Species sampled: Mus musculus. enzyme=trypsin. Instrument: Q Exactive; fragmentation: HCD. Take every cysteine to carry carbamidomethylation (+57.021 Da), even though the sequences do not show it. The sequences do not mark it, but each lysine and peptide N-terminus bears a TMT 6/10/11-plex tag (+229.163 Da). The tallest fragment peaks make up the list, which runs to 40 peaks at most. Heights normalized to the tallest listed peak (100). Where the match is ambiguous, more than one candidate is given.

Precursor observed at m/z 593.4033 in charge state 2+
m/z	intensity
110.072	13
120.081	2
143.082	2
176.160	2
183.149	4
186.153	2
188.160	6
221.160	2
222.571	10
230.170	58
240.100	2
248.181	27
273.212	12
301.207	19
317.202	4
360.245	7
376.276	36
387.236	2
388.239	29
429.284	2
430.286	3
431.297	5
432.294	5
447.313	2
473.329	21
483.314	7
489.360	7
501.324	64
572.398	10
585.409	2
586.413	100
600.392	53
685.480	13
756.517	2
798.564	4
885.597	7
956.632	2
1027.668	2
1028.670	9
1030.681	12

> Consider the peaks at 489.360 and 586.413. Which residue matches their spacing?
The separation is 97.053, consistent with proline (P) at residue mass 97.053.

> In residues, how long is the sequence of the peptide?
The peptide has 7 residues.

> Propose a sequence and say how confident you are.
ASLVPLK
Posterior probability: 99%

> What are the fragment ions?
{"230.170": "whole tag", "273.212": "a1+", "301.207": "b1+", "360.245": "a2+", "376.276": "y1+", "388.239": "b2+", "473.329": "a3+", "483.314": "b3-H2O+", "489.360": "y2+", "501.324": "b3+", "572.398": "a4+", "586.413": "y3+", "600.392": "b4+", "685.480": "y4+", "798.564": "y5+", "885.597": "y6+"}

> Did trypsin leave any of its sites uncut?
No, none.

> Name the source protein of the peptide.
ATP synthase F(0) complex subunit f, mitochondrial (Atp5mf, P56135), residues 2 to 8.

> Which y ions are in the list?
y1, y2, y3, y4, y5 and y6.